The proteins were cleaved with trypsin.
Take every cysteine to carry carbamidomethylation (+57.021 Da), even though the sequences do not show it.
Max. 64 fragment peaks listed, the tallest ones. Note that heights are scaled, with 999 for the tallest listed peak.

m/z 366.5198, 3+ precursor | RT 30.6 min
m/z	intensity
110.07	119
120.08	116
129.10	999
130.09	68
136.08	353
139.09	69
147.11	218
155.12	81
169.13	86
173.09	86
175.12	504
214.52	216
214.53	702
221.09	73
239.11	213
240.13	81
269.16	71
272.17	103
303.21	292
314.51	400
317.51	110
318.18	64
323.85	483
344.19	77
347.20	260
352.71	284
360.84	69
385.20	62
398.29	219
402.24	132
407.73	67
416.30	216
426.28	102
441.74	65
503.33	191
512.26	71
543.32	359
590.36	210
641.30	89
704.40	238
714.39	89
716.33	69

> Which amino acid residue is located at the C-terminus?
Arginine, i.e. R.

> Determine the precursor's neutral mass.
1096.538 Da, where the mass equals 3 times (m/z − 1.00728).

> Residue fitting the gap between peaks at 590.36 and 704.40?
Spacing 114.04 -> asparagine (N), residue mass 114.04.

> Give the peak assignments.
175.12 = y1; 303.21 = y2; 416.30 = y3; 503.33 = y4; 590.36 = y5; 704.40 = y6; 352.71 = y6^2+; 402.24 = y7^2+; 317.51 = y8^3+; 398.29 = y3-18; 344.19 = y6-17^2+; 360.84 = parent-17^3+

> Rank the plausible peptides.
{"M[Oxidation]M[Oxidation]VNSSIKR": "99%"}